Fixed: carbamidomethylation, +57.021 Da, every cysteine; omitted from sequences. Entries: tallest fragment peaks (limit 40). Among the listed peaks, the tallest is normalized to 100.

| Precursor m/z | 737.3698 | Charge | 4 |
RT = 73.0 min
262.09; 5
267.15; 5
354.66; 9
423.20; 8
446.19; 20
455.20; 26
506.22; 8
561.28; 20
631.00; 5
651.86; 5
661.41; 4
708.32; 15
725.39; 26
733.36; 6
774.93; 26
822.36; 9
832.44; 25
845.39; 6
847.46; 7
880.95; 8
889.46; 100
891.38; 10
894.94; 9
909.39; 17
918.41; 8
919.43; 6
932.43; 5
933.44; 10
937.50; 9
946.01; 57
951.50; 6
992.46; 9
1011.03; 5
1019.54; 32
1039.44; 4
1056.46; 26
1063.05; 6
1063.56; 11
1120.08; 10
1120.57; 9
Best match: RGM(+15.99)SIM(+15.99)NSFINDVFERVAGESGKLTR (confidence 0.90)
Mods: oxidation on M3 and oxidation on M6; Calculated mass: 2945.4488 Da; Cleavages seen: 11 of 25; Observed mass: 2945.450 Da; Stretches of unproven order: R1-I5, E15-A18, G19-R26
Annotation: 262.09 M(+15.99)N internal | 354.66 b6^2+ | 446.19 b8-H2O^2+ | 455.20 b8^2+ | 561.28 b5 | 631.00 y17^3+ | 651.86 y12^2+ | 708.32 b6 | 725.39 y13^2+ | 774.93 y14^2+ | 822.36 b7 | 832.44 y15^2+ | 845.39 b8-CH4SO | 847.46 y8 | 880.95 y16-NH3^2+ | 889.46 y16^2+ | 891.38 b8-H2O | 909.39 b8 | 937.50 y17-NH3^2+ | 946.01 y17^2+ | 992.46 b9-CH4SO | 1011.03 y18-NH3^2+ | 1019.54 y18^2+ | 1039.44 b9-NH3 | 1056.46 b9 | 1063.05 y19^2+ | 1063.56 y19^2+ isotope | 1120.08 y20^2+

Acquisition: Biological source: Ectocarpus siliculosus. Recorded for this sample: strain: Ec32; material: histones from isolated nuclei; extract: acid-extracted histones, SDS-PAGE gel band, protease digest. Cleaved with trypsin. Instrument used: Q Exactive HF-X. Fragmentation used: HCD.